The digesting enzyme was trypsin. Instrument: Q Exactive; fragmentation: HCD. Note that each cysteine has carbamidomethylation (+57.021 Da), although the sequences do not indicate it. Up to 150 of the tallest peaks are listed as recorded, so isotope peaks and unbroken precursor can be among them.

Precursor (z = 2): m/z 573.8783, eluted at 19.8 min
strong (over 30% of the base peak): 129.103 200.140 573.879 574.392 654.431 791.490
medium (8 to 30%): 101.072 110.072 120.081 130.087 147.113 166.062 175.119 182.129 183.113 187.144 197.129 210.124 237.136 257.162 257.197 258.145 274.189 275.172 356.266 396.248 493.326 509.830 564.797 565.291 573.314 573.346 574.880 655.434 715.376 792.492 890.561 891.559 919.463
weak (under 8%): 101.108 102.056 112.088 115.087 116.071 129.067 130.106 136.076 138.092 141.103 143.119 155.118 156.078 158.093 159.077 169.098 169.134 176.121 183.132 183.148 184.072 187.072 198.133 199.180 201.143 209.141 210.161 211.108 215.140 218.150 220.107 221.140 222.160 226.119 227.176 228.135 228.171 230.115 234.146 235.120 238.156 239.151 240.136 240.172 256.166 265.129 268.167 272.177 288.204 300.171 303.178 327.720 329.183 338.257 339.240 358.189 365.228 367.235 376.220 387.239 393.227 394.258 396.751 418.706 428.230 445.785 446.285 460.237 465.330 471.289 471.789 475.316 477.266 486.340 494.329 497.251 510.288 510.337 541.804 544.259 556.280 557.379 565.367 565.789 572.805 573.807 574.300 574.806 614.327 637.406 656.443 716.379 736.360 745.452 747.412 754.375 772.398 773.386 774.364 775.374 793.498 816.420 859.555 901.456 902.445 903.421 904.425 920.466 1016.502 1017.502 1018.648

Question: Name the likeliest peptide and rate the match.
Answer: KKVHPAVVIR [99%]

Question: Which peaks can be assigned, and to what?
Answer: {"101.108": "a(1)", "110.072": "imm H", "112.088": "imm R-NH3", "158.093": "y(1)-NH3", "175.119": "y(1)", "176.121": "y(1) 13C", "240.172": "b(2)-NH3", "257.197": "b(2)", "268.167": "internal PAV", "288.204": "y(2)", "327.720": "y(6)++", "338.257": "b(3)-H2O", "339.240": "b(3)-NH3", "356.266": "b(3)", "365.228": "internal KVH", "367.235": "internal PAVV", "396.248": "y(7)++", "396.751": "y(7)++ 13C", "445.785": "y(8)++", "446.285": "y(8)++ 13C", "465.330": "a(4)", "475.316": "b(4)-H2O", "486.340": "y(4)", "493.326": "b(4)", "494.329": "b(4) 13C", "509.830": "y(9)++", "557.379": "y(5)", "565.367": "prec-NH3++", "573.879": "prec++", "637.406": "y(6)-NH3", "654.431": "y(6)", "655.434": "y(6) 13C", "656.443": "y(6) 13C2", "791.490": "y(7)", "792.492": "y(7) 13C", "793.498": "y(7) 13C2", "859.555": "b(8)", "890.561": "y(8)", "891.559": "y(8) 13C", "1018.648": "y(9)"}

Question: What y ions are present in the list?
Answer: y1, y2, y4, y5, y6, y7, y8 and y9.

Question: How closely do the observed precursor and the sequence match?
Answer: theoretical_mz=573.8771; error=+2.0 ppm.